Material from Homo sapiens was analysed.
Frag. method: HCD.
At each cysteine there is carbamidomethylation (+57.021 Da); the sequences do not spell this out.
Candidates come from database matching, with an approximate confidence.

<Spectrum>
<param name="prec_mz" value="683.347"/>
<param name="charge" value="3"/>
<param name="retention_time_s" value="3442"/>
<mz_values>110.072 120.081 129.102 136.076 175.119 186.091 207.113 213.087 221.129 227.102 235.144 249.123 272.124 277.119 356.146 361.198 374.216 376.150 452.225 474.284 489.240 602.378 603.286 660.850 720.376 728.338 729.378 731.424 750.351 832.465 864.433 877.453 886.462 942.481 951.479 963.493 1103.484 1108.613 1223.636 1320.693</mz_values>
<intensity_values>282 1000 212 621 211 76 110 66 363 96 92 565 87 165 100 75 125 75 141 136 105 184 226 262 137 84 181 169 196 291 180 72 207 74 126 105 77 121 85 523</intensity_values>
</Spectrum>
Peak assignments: 175.119 -> y1 +R; 361.198 -> y2 +W; 474.284 -> y3 +L; 602.378 -> y4 +K; 731.424 -> y5 +E; 832.465 -> y6 +T; 1108.613 -> y8 +YI; 1223.636 -> y9 +D; 1320.693 -> y10 +P; 660.850 -> y10++; 729.378 -> y11++ +H; 886.462 -> y14++ +NSL; 277.119 -> b2 +FE; 728.338 -> b6; 1103.484 -> b9 +PDY; 720.376 -> y11-H2O++; 877.453 -> y14-H2O++; 942.481 -> y15-NH3++; 249.123 -> a2; 213.087 -> int PD; 376.150 -> int PDY; 452.225 -> int NSLH; 110.072 -> immonium H; 120.081 -> immonium F; 136.076 -> immonium Y
First choice: FENSLHPDYITEKLWR
P(correct): 99%
Chemical formula: C95H138N24O27
Theoretical neutral mass: 2047.0163 Da
Intensity explained: 73%
Residues the ladder does not order: F1-E2, N3-L5